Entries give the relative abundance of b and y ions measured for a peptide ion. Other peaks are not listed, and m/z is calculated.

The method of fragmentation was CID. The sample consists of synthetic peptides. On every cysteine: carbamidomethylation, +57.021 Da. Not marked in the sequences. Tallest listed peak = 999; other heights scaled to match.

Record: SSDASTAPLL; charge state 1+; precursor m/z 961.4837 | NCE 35
[620.252, 999] = b7
[830.389, 350] = b9
[342.239, 298] = y3
[413.276, 158] = y4
[514.324, 123] = y5
[549.215, 123] = b6
[361.135, 35] = b4
[448.167, 35] = b5
[601.356, 35] = y6
[672.393, 35] = y7
[717.305, 35] = b8
[787.420, 35] = y8

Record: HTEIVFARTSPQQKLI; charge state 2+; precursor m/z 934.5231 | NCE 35
[868.976, 999] = b15²⁺
[812.434, 579] = b14²⁺
[1142.595, 320] = b10
[726.451, 200] = y6
[1288.737, 190] = y11
[1387.806, 160] = y12
[748.386, 110] = b13²⁺
[1141.669, 110] = y10
[727.377, 100] = b6
[1495.765, 100] = b13
[815.470, 90] = y14²⁺
[954.516, 90] = b8
[1070.632, 90] = y9
[1367.707, 90] = b12
[865.994, 80] = y15²⁺
[580.309, 60] = b5
[914.531, 60] = y8
[1055.563, 60] = b9
[1500.890, 60] = y13
[1629.932, 60] = y14
[481.241, 50] = b4
[798.414, 40] = b7
[813.483, 40] = y7
[368.156, 30] = b3
[373.281, 20] = y3
[501.340, 20] = y4
[684.357, 20] = b12²⁺
[750.948, 20] = y13²⁺
[1239.648, 20] = b11
[644.872, 10] = y11²⁺

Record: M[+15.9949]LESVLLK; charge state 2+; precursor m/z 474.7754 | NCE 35
[688.424, 999] = y6
[559.381, 400] = y5
[689.354, 380] = b6
[261.127, 330] = b2
[390.169, 170] = b3
[373.281, 150] = y3
[260.197, 130] = y2
[801.508, 100] = y7
[802.438, 100] = b7
[147.113, 70] = y1
[576.270, 30] = b5
[344.716, 20] = y6²⁺
[401.258, 20] = y7²⁺

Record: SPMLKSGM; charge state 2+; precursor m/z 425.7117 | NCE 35
[382.196, 999] = y7²⁺
[666.331, 579] = y6
[535.291, 480] = y5
[333.669, 360] = y6²⁺
[185.092, 160] = b2
[316.133, 70] = b3
[150.058, 60] = y1
[294.112, 40] = y3
[701.365, 40] = b7
[279.159, 30] = b5²⁺
[557.312, 30] = b5
[207.080, 10] = y2
[351.186, 10] = b7²⁺
[644.344, 10] = b6
[763.384, 10] = y7

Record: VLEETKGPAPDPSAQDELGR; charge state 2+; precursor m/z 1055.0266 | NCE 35
[972.474, 999] = y9
[1137.579, 529] = b11
[1409.666, 300] = y14
[1184.554, 140] = y11
[1352.644, 110] = y13
[925.499, 70] = b9
[474.267, 50] = y4
[757.409, 50] = b7
[819.908, 50] = y16²⁺
[700.388, 40] = b6
[1635.786, 40] = b16
[572.293, 30] = b5
[769.384, 30] = y15²⁺
[875.422, 20] = y8
[884.429, 20] = y17²⁺
[948.950, 20] = y18²⁺
[1022.552, 20] = b10
[1255.591, 20] = y12
[1537.760, 20] = y15
[788.390, 10] = y7
[1392.701, 10] = b14

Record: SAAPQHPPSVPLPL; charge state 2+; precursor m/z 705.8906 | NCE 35
[1182.627, 999] = b12
[972.490, 929] = b10
[592.284, 509] = b6
[229.155, 470] = y2
[591.817, 470] = b12²⁺
[439.292, 320] = y4
[626.856, 160] = y12²⁺
[819.497, 140] = y8
[640.343, 70] = b13²⁺
[1181.668, 70] = y11
[230.114, 40] = b3
[535.275, 30] = b11²⁺
[873.421, 30] = b9
[956.556, 30] = y9
[538.360, 20] = y5
[1069.542, 20] = b11
[689.337, 10] = b7

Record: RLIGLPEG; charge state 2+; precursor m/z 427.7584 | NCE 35
[553.382, 999] = b5
[302.135, 749] = y3
[390.242, 310] = b7²⁺
[325.721, 110] = b6²⁺
[383.277, 50] = b3
[415.219, 30] = y4
[472.240, 30] = y5
[270.192, 20] = b2
[585.324, 20] = y6
[440.298, 10] = b4

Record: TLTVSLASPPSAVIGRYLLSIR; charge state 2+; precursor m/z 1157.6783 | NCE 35
[1125.615, 999] = b12
[771.462, 676] = y14²⁺
[1541.916, 277] = y14
[814.978, 246] = y15²⁺
[1000.089, 215] = y19²⁺
[1050.612, 215] = y20²⁺
[764.466, 169] = y6
[1107.154, 154] = y21²⁺
[1628.948, 154] = y15
[977.589, 123] = y8
[850.496, 108] = y16²⁺
[907.038, 108] = y17²⁺
[1090.673, 108] = y9
[615.371, 92] = b6
[950.554, 92] = y18²⁺
[1260.779, 92] = y11
[1054.578, 77] = b11
[686.408, 61] = b7
[722.935, 61] = y13²⁺
[773.440, 61] = b8
[870.493, 61] = b9
[1444.863, 61] = y13
[1550.890, 61] = b16
[1713.953, 61] = b17
[1900.101, 61] = y18
[375.235, 46] = y3
[601.403, 46] = y5
[775.949, 46] = b16²⁺
[857.480, 46] = b17²⁺
[914.022, 46] = b18²⁺
[1070.622, 46] = b21²⁺
[1189.742, 46] = y10
[1699.985, 46] = y16
[1827.037, 46] = b18
[1940.122, 46] = b19
[502.287, 31] = b5
[920.568, 31] = y7
[970.564, 31] = b19²⁺
[1224.683, 31] = b13
[1394.789, 31] = b15
[415.255, 15] = b4
[630.893, 15] = y11²⁺
[674.409, 15] = y12²⁺
[967.546, 15] = b10
[1014.080, 15] = b20²⁺
[1347.811, 15] = y12

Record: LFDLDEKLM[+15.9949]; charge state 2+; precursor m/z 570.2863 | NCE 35
[879.413, 999] = y7
[651.302, 589] = y5
[376.187, 400] = b3
[261.160, 260] = b2
[764.386, 260] = y6
[536.275, 230] = y4
[489.271, 120] = b4
[604.298, 110] = b5
[513.744, 100] = y8²⁺
[974.519, 100] = b8
[407.232, 90] = y3
[733.340, 50] = b6
[861.435, 40] = b7
[1026.481, 40] = y8
[279.137, 30] = y2
[166.053, 20] = y1
[440.210, 20] = y7²⁺
[487.763, 20] = b8²⁺

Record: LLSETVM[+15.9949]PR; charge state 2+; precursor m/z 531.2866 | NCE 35
[835.398, 999] = y7
[227.175, 220] = b2
[619.323, 210] = y5
[272.172, 180] = y2
[518.276, 170] = y4
[419.207, 160] = y3
[418.203, 100] = y7²⁺
[748.366, 100] = y6
[790.401, 90] = b7
[443.250, 50] = b4
[474.745, 50] = y8²⁺
[643.366, 50] = b6
[314.207, 40] = b3
[544.298, 40] = b5
[948.482, 10] = y8

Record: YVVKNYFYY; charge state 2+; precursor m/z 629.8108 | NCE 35
[914.477, 999] = b7
[1077.540, 559] = b8
[345.145, 539] = y2
[996.483, 500] = y7
[539.274, 300] = b8²⁺
[263.139, 210] = b2
[897.414, 200] = y6
[767.409, 120] = b6
[182.081, 70] = y1
[362.207, 60] = b3
[457.742, 60] = b7²⁺
[492.213, 60] = y3
[490.302, 50] = b4
[498.745, 50] = y7²⁺
[769.319, 40] = y5
[449.211, 30] = y6²⁺
[604.345, 30] = b5
[548.279, 20] = y8²⁺
[655.276, 20] = y4
[1095.551, 10] = y8

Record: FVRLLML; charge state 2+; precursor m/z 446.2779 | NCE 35
[760.454, 999] = b6
[629.413, 799] = b5
[263.142, 549] = y2
[380.731, 390] = b6²⁺
[645.412, 310] = y5
[403.245, 120] = b3
[132.102, 100] = y1
[247.144, 100] = b2
[516.329, 70] = b4
[376.226, 40] = y3
[489.311, 40] = y4
[744.480, 20] = y6
[315.210, 10] = b5²⁺

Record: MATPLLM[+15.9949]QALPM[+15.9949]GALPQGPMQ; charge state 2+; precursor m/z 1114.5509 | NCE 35
[1142.533, 999] = y11
[1086.569, 689] = b10
[657.302, 500] = y6
[1571.799, 480] = b15
[770.387, 110] = y7
[1255.617, 100] = y12
[1458.715, 90] = b14
[973.485, 70] = b9
[432.191, 40] = y4
[1796.911, 40] = b17
[898.445, 30] = y9
[1454.713, 30] = y14
[1326.654, 20] = y13
[1330.657, 20] = b12
[1601.748, 20] = y15
[1714.833, 20] = y16
[1853.932, 20] = b18
[375.170, 10] = y3
[774.389, 10] = b7
[902.447, 10] = b8
[1045.480, 10] = y10

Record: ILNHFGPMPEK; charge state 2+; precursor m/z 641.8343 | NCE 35
[910.460, 999] = b8
[625.346, 947] = b5
[805.391, 830] = y7
[658.323, 804] = y6
[373.208, 779] = y3
[528.750, 688] = y9²⁺
[585.292, 623] = y10²⁺
[1056.493, 571] = y9
[942.450, 428] = y8
[601.301, 376] = y5
[1136.556, 350] = b10
[478.277, 285] = b4
[227.175, 208] = b2
[455.734, 182] = b8²⁺
[471.729, 182] = y8²⁺
[568.781, 169] = b10²⁺
[682.367, 156] = b6
[341.218, 130] = b3
[504.249, 91] = y4
[313.176, 78] = b5²⁺
[329.665, 78] = y6²⁺
[779.420, 78] = b7
[1007.513, 78] = b9
[276.155, 65] = y2
[301.154, 65] = y5²⁺
[390.214, 52] = b7²⁺
[403.199, 52] = y7²⁺
[1169.577, 39] = y10